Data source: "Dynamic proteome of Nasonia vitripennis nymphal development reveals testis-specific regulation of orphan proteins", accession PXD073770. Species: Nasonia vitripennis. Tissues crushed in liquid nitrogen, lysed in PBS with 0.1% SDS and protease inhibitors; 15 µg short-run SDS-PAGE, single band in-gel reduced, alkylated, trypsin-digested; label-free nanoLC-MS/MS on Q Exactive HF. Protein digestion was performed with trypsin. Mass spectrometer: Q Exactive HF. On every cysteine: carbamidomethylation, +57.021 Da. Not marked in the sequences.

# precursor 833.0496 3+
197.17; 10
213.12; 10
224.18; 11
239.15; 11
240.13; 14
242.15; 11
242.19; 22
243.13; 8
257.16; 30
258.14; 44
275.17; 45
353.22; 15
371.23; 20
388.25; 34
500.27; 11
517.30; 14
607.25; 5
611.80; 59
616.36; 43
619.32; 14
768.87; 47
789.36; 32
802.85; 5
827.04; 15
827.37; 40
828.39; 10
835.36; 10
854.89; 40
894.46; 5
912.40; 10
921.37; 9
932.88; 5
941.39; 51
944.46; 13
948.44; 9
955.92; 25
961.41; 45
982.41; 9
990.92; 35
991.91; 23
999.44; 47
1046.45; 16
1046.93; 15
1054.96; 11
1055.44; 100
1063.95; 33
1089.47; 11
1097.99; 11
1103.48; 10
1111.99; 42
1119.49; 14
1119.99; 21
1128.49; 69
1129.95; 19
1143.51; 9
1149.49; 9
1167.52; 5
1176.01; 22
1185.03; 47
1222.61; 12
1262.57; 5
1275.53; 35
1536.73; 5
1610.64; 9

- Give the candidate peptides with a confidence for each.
  KLEESSDGDGAADGRDYDVEIQK, 99%

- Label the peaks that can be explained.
  b2-H2O 224.18, int. IQ 242.15, b2 242.19, int. LE 243.13, y2-H2O 257.16, y2-NH3 258.14, y2 275.17, b3-H2O 353.22, b3 371.23, y3 388.25, b4 500.27, y4 517.30, y10++ 611.80, y5 616.36, y14++ 768.87, b7 789.36, prec-H2O+++ 827.04, prec-NH3+++ 827.37, y16++ 854.89, y7 894.46, y17++ 912.40, b18-NH3++ 932.88, b18++ 941.39, y18++ 955.92, b9 961.41, b19-NH3++ 982.41, b19++ 990.92, y19++ 999.44, b20-H2O++ 1046.45, b20-NH3++ 1046.93, y20-H2O++ 1054.96, b20++ 1055.44, y20++ 1063.95, b11 1089.47, b21-NH3++ 1103.48, b21++ 1111.99, y21-H2O++ 1119.49, y21-H2O++ isotope 1119.99, y21++ 1128.49, b22++ 1176.01, y22++ 1185.03, y10 1222.61, b13 1275.53, y14 1536.73

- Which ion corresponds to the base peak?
  m/z 1055.44 is b20++: the first 20 residues (KLEESSDGDGAADGRDYDVE), charge 2+.

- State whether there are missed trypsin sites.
  2, located after K1 and R15.

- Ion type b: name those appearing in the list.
  b2, b3, b4, b7, b9, b11, b13, b18, b19, b20, b21 and b22.